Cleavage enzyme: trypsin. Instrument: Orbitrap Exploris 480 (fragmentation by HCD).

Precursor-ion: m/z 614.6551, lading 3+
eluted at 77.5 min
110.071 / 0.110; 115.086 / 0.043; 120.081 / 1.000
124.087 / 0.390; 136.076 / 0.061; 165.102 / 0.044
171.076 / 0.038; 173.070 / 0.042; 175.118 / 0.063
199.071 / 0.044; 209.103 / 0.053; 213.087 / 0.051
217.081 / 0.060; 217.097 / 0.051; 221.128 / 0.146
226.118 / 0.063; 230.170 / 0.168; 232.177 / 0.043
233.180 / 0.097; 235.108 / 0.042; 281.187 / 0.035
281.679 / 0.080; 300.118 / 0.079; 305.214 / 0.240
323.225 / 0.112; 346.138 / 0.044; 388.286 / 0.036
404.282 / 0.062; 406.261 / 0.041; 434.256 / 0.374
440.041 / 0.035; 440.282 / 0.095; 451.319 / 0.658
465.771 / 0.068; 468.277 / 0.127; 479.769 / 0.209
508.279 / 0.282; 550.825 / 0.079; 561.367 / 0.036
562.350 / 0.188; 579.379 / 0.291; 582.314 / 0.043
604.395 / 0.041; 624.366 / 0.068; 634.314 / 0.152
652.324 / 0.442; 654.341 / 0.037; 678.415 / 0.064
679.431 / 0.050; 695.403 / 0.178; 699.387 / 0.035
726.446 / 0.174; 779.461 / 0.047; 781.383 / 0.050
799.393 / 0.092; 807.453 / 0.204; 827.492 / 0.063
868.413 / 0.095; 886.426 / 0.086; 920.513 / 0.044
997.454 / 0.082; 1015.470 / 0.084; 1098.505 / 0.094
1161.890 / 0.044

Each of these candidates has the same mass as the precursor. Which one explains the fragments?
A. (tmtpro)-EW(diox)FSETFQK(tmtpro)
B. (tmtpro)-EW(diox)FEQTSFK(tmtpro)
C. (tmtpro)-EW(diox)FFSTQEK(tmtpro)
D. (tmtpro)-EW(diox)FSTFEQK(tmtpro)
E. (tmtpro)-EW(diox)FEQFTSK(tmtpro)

The answer is (tmtpro)-EW(diox)FSETFQK(tmtpro), option A.

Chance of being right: 90%
Assigned peaks: 120.081 -> imm. F, 451.319 -> y1, 652.324 -> b2, 434.256 -> b1, 579.379 -> y2, 305.214 -> cleaved tag, 562.350 -> y2-NH3, 726.446 -> y3, 634.314 -> b2-H2O, 868.413 -> b4-H2O, 1098.505 -> b6-H2O, 799.393 -> b3, 886.426 -> b4, 1015.470 -> b5, 997.454 -> b5-H2O, 281.679 -> y2-NH3++, 827.492 -> y4, 217.081 -> internal-SE, 217.097 -> internal-FS-H2O, 781.383 -> b3-H2O, 199.071 -> internal-SE-H2O, 235.108 -> internal-FS, 406.261 -> a1, 561.367 -> y2-H2O